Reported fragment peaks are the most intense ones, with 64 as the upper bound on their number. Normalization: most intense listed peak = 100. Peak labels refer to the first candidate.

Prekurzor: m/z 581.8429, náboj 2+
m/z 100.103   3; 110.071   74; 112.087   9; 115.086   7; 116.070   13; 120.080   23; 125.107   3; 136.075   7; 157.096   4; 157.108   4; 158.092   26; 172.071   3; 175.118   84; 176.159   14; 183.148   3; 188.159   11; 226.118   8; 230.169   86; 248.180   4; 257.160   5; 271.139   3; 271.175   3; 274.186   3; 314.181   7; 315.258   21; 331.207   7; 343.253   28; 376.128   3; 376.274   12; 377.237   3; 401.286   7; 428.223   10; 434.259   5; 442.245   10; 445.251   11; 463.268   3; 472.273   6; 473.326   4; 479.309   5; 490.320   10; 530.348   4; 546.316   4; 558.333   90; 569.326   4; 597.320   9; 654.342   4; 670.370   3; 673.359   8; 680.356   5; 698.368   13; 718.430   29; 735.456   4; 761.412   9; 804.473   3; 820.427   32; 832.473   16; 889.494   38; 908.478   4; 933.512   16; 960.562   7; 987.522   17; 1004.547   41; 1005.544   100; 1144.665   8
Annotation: 558.333 y5 | 230.169 whole tag | 175.118 y1 | 889.494 b6 | 820.427 y7 | 718.430 b4 | 343.253 b1 | 158.092 y1-NH3 | 120.080 imm F | 315.258 a1 | 832.473 b5 | 445.251 y4 | 490.320 b2 | 428.223 y4-NH3 | 112.087 imm R-NH3 | 673.359 y6 | 314.181 y3-NH3 | 331.207 y3 | 257.160 y2-NH3 | 157.096 int(GV) | 157.108 y1-H2O | 172.071 int(NG) | 274.186 y2 | 804.473 a5 | 271.139 int(NGV)
Match: [TMT6plex]-LFDLNGVR 0.99
Modifications: a TMT 6/10/11-plex tag on the N-terminus
Elemental formula: C50[13C]4H88N13[15N]O14
Calculated monoisotopic mass: 1161.6709 Da
Explained intensity: 55%
Backbone bonds with an ion: 7 of 7
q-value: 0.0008
Source protein: WD repeat-containing protein 37 (NEMVEDRAFT_v1g30972, A7RHT4)
Protein positions: 416-423
Measured neutral mass: 1161.671 Da

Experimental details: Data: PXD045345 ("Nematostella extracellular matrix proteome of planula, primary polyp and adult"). The sample analysed here came from Nematostella vectensis. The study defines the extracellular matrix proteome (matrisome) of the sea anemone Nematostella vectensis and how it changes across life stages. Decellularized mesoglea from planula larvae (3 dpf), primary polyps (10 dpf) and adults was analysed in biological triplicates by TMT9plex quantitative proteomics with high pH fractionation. Conditions of this sample: material: decellularized mesoglea (extracellular matrix). Protease used: trypsin. The measurements were made on Q Exactive.